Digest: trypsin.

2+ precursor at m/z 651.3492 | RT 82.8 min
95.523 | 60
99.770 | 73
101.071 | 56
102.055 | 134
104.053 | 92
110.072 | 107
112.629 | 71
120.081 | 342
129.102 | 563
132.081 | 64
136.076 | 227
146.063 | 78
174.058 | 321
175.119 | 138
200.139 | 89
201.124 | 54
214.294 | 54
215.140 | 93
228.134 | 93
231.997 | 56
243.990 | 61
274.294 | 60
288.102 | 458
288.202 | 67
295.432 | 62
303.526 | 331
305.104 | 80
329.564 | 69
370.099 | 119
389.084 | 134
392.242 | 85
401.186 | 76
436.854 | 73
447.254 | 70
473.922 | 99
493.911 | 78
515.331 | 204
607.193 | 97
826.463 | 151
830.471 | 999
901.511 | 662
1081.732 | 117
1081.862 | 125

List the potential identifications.
* (+42.01)-MNLASIDNILR: high

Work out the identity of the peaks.
  830.471 y7
  901.511 y8
  288.102 b2
  174.058 b1
  515.331 y4
  175.119 y1
  228.134 int. NL
  104.053 M immonium
  200.139 int. NL-CO
  146.063 a1
  401.186 b3
  288.202 y2
  201.124 int. SI

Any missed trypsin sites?
Zero missed sites.

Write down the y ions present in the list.
y1, y2, y4, y7 and y8.

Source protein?
Ribosomal RNA-processing protein 40 (A0A5K4F1R8), residues 1 to 11; it is shared, with other genes numbering 1.